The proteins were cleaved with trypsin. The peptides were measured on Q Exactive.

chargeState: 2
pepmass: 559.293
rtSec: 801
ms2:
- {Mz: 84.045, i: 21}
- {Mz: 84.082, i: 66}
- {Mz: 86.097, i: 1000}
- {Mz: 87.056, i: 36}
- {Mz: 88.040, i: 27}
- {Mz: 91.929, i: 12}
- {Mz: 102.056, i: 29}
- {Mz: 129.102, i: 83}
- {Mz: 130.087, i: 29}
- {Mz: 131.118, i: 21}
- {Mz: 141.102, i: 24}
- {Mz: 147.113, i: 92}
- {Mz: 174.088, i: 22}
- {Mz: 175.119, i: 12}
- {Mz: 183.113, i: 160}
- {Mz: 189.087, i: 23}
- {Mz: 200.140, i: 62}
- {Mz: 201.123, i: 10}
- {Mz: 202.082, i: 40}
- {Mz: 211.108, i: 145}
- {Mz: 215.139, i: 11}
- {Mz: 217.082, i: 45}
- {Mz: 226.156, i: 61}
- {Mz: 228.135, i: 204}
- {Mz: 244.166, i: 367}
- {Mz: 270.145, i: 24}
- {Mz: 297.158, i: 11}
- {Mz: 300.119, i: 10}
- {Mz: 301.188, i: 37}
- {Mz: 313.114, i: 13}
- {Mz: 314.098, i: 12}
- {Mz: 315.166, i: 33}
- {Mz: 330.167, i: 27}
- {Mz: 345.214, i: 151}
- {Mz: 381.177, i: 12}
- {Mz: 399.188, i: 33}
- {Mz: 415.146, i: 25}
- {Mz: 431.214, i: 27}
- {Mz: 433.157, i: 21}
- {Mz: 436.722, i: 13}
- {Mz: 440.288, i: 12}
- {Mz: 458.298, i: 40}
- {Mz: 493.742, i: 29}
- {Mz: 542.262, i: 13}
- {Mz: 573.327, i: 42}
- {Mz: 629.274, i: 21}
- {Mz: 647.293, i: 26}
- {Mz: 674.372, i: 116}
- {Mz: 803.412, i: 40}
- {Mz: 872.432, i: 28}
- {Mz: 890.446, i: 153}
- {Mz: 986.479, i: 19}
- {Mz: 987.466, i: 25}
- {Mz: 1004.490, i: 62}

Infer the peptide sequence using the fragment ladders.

At charge 2+, a precursor m/z of 559.293 gives a neutral mass of 1116.571 Da.

The y ladder begins at 19.018 (water plus a proton) and is read from the C-terminus:
y1 147.113: +128.095 = K
y2 244.166: +97.053 = P
y3 345.214: +101.048 = T
y4 458.298: +113.084 = L/I
y5 573.327: +115.029 = D
y6 674.372: +101.045 = T
y7 803.412: +129.040 = E
y8 890.446: +87.034 = S
y9 1004.490: +114.044 = N
From the final y ion to the whole peptide (MH+): 113.09 = L/I

b ions, from the N-terminus, starting at a proton (1.007):
b2 228.135: +227.128 = a gap consistent with A + R, or L/I + N, or Q + V
b3 315.166: +87.031 = S

Calculated mass 1116.566 Da; matched peptide LNSETDITPK. The mass differences alone cannot distinguish L from I.

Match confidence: near certain, 99%
Annotated peaks: 84.045 is imm(E-H2O), 84.082 is imm(K-NH3), 86.097 is imm(L/I), 87.056 is imm(N), 88.040 is imm(D), 102.056 is imm(E), 129.102 is y1-H2O, 130.087 is y1-NH3, 147.113 is y1, 174.088 is NS-CO internal, 189.087 is SE-CO internal, 200.140 is a2, 202.082 is NS internal, 211.108 is b2-NH3, 215.139 is IT internal, 217.082 is SE internal, 226.156 is y2-H2O, 228.135 is b2, 244.166 is y2, 297.158 is b3-H2O, 315.166 is b3, 330.167 is TDI internal, 345.214 is y3, 431.214 is TDIT internal, 433.157 is SETD internal, 436.722 is y8-H2O 2+, 440.288 is y4-H2O, 458.298 is y4, 493.742 is y9-H2O 2+, 573.327 is y5, 674.372 is y6, 803.412 is y7, 872.432 is y8-H2O, 890.446 is y8, 986.479 is y9-H2O, 987.466 is y9-NH3, 1004.490 is y9